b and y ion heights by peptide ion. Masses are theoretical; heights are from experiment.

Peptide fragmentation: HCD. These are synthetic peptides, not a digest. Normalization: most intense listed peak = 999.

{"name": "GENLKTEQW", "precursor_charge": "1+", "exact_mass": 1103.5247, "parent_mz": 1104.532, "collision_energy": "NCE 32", "m_z": [187.071, 301.114, 333.156, 414.198, 542.293, 643.341, 691.341, 772.384, 804.425, 900.442, 918.468], "abundance": [120, 999, 40, 470, 90, 430, 280, 340, 80, 280, 110], "ion": ["b2", "b3", "y2", "b4", "b5", "b6", "y5", "b7", "y6", "b8", "y7"]}

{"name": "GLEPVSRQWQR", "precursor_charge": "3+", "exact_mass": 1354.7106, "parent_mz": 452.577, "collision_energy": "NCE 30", "m_z": [171.113, 175.119, 300.155, 303.178, 387.212, 430.728, 480.262, 489.257, 528.789, 593.310, 617.315], "abundance": [140, 60, 20, 10, 20, 120, 80, 20, 999, 350, 20], "ion": ["b2", "y1", "b3", "y2", "y5++", "y6++", "y7++", "y3", "y8++", "y9++", "y4"]}

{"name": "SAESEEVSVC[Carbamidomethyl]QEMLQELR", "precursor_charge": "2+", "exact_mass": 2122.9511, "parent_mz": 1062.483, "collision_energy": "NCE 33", "m_z": [159.076, 175.119, 288.119, 288.203, 375.151, 417.246, 504.194, 545.304, 633.236, 658.388, 732.305, 789.429, 918.471, 1046.530, 1206.561, 1305.629, 1392.661, 1491.729], "abundance": [509, 622, 528, 679, 170, 434, 245, 452, 509, 358, 207, 396, 302, 302, 999, 245, 792, 94], "ion": ["b2", "y1", "b3", "y2", "b4", "y3", "b5", "y4", "b6", "y5", "b7", "y6", "y7", "y8", "y9", "y10", "y11", "y12"]}

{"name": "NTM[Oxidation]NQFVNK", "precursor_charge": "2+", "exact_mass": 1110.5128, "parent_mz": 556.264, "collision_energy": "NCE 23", "m_z": [147.113, 216.098, 261.156, 360.224, 363.133, 448.718, 477.176, 499.242, 507.293, 605.235, 635.351, 749.394, 752.303, 851.372, 896.429, 965.415, 997.477], "abundance": [359, 435, 999, 384, 128, 256, 51, 897, 410, 205, 154, 666, 154, 282, 999, 77, 51], "ion": ["y1", "b2", "y2", "y3", "b3", "y7++", "b4", "y8++", "y4", "b5", "y5", "y6", "b6", "b7", "y7", "b8", "y8"]}

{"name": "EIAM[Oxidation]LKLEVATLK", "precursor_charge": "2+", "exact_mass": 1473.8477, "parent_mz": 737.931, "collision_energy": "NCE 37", "m_z": [147.113, 243.134, 260.197, 314.171, 361.245, 408.238, 432.282, 451.289, 461.206, 507.832, 531.350, 574.291, 581.349, 616.868, 660.393, 673.410, 702.385, 773.477, 815.470, 901.572, 944.512, 1014.656, 1043.581, 1114.618, 1161.691, 1232.728], "abundance": [999, 529, 659, 370, 350, 40, 270, 50, 250, 50, 250, 110, 100, 180, 300, 50, 140, 599, 90, 470, 110, 250, 30, 40, 30, 30], "ion": ["y1", "b2", "y2", "b3", "y3", "b7++", "y4", "y8++", "b4", "y9++", "y5", "b5", "y10++", "y11++", "y6", "y12++", "b6", "y7", "b7", "y8", "b8", "y9", "b9", "b10", "y10", "y11"]}

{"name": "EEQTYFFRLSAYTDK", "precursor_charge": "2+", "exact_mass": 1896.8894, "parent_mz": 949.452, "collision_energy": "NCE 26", "m_z": [147.113, 259.092, 262.140, 363.187, 387.151, 488.199, 526.251, 597.288, 651.262, 684.320, 705.856, 756.380, 768.362, 797.404, 818.886, 820.409, 876.399, 884.931, 953.505, 1100.573, 1214.584, 1247.642, 1301.616, 1372.653, 1410.705, 1511.753, 1535.717, 1636.764, 1751.791], "abundance": [599, 90, 619, 849, 240, 180, 539, 300, 100, 230, 120, 210, 50, 120, 80, 999, 130, 559, 230, 300, 130, 450, 280, 360, 270, 300, 390, 210, 290], "ion": ["y1", "b2", "y2", "y3", "b3", "b4", "y4", "y5", "b5", "y6", "y11++", "y12++", "b12++", "y7", "b13++", "y13++", "b14++", "y14++", "y8", "y9", "b9", "y10", "b10", "b11", "y11", "y12", "b12", "b13", "b14"]}

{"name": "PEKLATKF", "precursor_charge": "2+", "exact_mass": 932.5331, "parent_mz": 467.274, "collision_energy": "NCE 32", "m_z": [166.086, 227.103, 294.181, 354.226, 355.198, 384.734, 395.229, 466.266, 468.282, 539.319, 579.350, 640.366, 707.445, 768.461, 836.488], "abundance": [430, 709, 360, 120, 370, 999, 220, 320, 310, 240, 340, 380, 789, 80, 529], "ion": ["y1", "b2", "y2", "y6++", "b3", "b7++", "y3", "y4", "b4", "b5", "y5", "b6", "y6", "b7", "y7"]}

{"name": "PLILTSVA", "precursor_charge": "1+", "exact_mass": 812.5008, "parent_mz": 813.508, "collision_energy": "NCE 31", "m_z": [189.123, 211.144, 276.155, 324.228, 377.203, 437.312, 538.360, 625.392, 724.460], "abundance": [30, 909, 30, 999, 20, 270, 170, 100, 20], "ion": ["y2", "b2", "y3", "b3", "y4", "b4", "b5", "b6", "b7"]}

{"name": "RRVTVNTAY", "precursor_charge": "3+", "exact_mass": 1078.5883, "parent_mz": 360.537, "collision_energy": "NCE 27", "m_z": [182.081, 253.118, 257.166, 306.701, 363.722, 414.246, 449.764, 726.437, 827.485], "abundance": [500, 20, 20, 80, 360, 999, 430, 20, 20], "ion": ["y1", "y2", "b4++", "b5++", "b6++", "b7++", "b8++", "b6", "b7"]}

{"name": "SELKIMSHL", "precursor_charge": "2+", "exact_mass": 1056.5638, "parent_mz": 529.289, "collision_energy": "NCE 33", "m_z": [132.102, 217.082, 269.161, 330.166, 356.193, 364.710, 421.252, 458.261, 463.742, 485.773, 487.233, 571.345, 600.317, 702.385, 728.412, 789.417, 841.496, 926.476], "abundance": [120, 999, 509, 150, 420, 210, 350, 80, 230, 70, 490, 160, 949, 80, 659, 320, 350, 80], "ion": ["y1", "b2", "y2", "b3", "y3", "y6++", "y7++", "b4", "b8++", "y8++", "y4", "b5", "y5", "b6", "y6", "b7", "y7", "b8"]}

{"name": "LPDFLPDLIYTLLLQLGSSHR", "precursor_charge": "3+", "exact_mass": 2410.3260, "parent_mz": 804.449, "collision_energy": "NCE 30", "m_z": [175.119, 211.144, 326.171, 399.210, 449.249, 473.239, 486.242, 543.263, 586.324, 656.347, 784.406, 798.403, 897.490, 911.487, 913.512, 1010.574, 1024.571, 1123.658, 1187.635, 1224.706, 1288.682, 1387.769], "abundance": [296, 123, 382, 74, 49, 370, 210, 999, 234, 703, 974, 185, 913, 419, 518, 456, 419, 210, 74, 173, 62, 259], "ion": ["y1", "b2", "b3", "y3", "y8++", "b4", "y4", "y5", "b5", "y6", "y7", "b7", "y8", "b8", "y16++", "y9", "b9", "y10", "b10", "y11", "b11", "y12"]}

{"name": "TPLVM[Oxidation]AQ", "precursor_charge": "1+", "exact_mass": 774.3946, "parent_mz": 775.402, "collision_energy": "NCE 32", "m_z": [147.076, 199.108, 218.114, 312.192, 365.149, 411.260, 464.217, 558.296, 629.333, 674.354], "abundance": [240, 380, 190, 999, 599, 759, 180, 380, 210, 90], "ion": ["y1", "b2", "y2", "b3", "y3", "b4", "y4", "b5", "b6", "y6"]}

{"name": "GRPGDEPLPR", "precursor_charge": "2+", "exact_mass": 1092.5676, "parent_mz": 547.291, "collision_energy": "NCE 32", "m_z": [175.119, 214.130, 272.172, 355.167, 440.730, 482.309, 483.231, 518.780, 611.351, 612.274, 726.378, 783.400, 822.410, 880.452, 919.463], "abundance": [180, 460, 100, 80, 579, 829, 999, 20, 739, 460, 20, 100, 400, 899, 60], "ion": ["y1", "b2", "y2", "b7++", "y8++", "y4", "b5", "y9++", "y5", "b6", "y6", "y7", "b8", "y8", "b9"]}

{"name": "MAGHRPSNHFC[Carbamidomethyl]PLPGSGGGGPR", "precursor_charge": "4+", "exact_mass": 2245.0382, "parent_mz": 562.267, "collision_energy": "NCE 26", "m_z": [203.085, 222.122, 250.632, 294.148, 329.193, 371.186, 386.215, 432.522, 443.236, 464.873, 494.730, 500.258, 502.568, 534.919, 553.266, 556.269, 568.264, 587.290, 644.311, 648.280, 696.806, 705.673, 741.364, 753.348, 830.385, 873.901, 951.501, 1135.521], "abundance": [10, 10, 20, 30, 20, 430, 50, 290, 90, 120, 30, 140, 90, 20, 50, 20, 50, 80, 200, 749, 70, 20, 999, 589, 80, 20, 20, 30], "ion": ["b2", "y5++", "y6++", "y7++", "y3", "y9++", "y4", "b11+++", "y5", "b12+++", "b9++", "y6", "b13+++", "b14+++", "b5", "y12++", "b10++", "y7", "y8", "b11++", "b12++", "y21+++", "y9", "b13++", "b15++", "b16++", "y11", "b10"]}